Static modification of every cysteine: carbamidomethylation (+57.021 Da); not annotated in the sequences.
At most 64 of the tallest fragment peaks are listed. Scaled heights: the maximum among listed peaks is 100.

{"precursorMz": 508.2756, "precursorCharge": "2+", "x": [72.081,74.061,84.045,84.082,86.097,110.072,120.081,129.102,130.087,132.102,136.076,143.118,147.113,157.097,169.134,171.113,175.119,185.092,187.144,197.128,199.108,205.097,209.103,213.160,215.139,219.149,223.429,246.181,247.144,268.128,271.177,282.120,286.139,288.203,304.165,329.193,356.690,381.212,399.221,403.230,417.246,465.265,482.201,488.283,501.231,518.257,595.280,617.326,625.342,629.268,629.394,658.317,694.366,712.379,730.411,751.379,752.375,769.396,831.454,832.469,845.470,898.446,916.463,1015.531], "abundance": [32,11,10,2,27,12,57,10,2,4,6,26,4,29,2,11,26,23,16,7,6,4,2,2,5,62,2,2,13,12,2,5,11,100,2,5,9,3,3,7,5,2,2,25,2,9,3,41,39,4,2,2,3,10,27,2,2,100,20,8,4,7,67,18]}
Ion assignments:
y1	175.119
y2	288.203
y3	403.230
y4	518.257
y5	617.326
y6	730.411
y7	831.454
b2	185.092
b3	286.139
b4	399.221
y2-NH3	271.177
y4-NH3	501.231
b3-H2O	268.128
b4-H2O	381.212
a2	157.097
imm. V	72.081
imm. T	74.061
imm. L/I	86.097
Potential peptides: {"SPTLVDDIR": "99%"}
Modifications: none; Molecular formula: C43H74N12O16; Monoisotopic mass: 1014.5346 Da; Backbone bonds with an ion: 7 of 8; Precursor neutral mass: 1014.537 Da

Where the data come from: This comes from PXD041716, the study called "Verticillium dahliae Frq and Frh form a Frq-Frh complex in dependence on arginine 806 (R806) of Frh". Species of origin: Verticillium dahliae JR2. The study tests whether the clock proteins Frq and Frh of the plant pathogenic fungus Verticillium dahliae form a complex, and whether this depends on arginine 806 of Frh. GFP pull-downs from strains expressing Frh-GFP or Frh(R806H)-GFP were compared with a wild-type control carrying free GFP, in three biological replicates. Experimental condition: strain: JR2; material: mycelium; medium: simulated xylem medium; time: 2 days; extract: GFP pull-down eluate. The digest was prepared with trypsin. MS instrument: Q Exactive HF. Fragment peaks have been charge-reduced to 1+ wherever their charge could be determined.